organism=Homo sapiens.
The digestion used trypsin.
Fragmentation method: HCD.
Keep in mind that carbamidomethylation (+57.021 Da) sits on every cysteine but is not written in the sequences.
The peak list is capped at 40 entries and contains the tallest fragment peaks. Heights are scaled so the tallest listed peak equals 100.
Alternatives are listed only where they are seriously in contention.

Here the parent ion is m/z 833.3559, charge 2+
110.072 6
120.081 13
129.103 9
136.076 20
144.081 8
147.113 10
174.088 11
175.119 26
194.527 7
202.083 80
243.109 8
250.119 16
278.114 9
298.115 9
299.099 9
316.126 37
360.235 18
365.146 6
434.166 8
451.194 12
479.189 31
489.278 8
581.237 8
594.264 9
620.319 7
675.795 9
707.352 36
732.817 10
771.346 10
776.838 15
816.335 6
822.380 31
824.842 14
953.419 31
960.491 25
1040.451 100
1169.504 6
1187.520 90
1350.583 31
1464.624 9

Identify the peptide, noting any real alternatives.
1. NSNYFSMDSMEGKR - 99%

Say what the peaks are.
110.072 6 ?
120.081 13 F immonium
129.103 9 ?
136.076 20 Y immonium
144.081 8 ?
147.113 10 ?
174.088 11 a2
175.119 26 y1
194.527 7 ?
202.083 80 b2
243.109 8 ?
250.119 16 int NY-CO
278.114 9 int NY
298.115 9 b3-H2O
299.099 9 b3-NH3
316.126 37 b3
360.235 18 y3
365.146 6 int SNY
434.166 8 ?
451.194 12 a4
479.189 31 b4
489.278 8 y4
581.237 8 ?
594.264 9 y10^2
620.319 7 y5
675.795 9 y11^2
707.352 36 y6
732.817 10 y12^2
771.346 10 ?
776.838 15 ?
816.335 6 ?
822.380 31 y7
824.842 14 prec-NH3^2
953.419 31 y8
960.491 25 ?
1040.451 100 y9
1169.504 6 y10-H2O
1187.520 90 y10
1350.583 31 y11
1464.624 9 y12

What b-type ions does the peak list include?
b2, b3 and b4.